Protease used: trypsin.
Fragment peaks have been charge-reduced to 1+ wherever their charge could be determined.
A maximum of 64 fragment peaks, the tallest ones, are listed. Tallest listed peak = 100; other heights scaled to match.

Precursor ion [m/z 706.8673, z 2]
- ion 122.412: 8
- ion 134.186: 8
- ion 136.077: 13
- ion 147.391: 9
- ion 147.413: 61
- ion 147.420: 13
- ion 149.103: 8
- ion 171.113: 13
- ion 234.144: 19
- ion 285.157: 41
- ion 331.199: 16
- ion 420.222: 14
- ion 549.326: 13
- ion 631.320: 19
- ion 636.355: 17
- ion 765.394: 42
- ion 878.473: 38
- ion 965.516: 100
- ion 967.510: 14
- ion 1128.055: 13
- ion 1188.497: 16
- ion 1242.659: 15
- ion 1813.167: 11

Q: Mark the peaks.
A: 136.077 = Y immonium; 171.113 = b2; 234.144 = y2; 285.157 = b3; 549.326 = y5; 631.320 = b6-NH3; 636.355 = y6; 765.394 = y7; 878.473 = y8; 965.516 = y9

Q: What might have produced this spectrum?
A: LGNYSLESTTLSK (confidence 99%)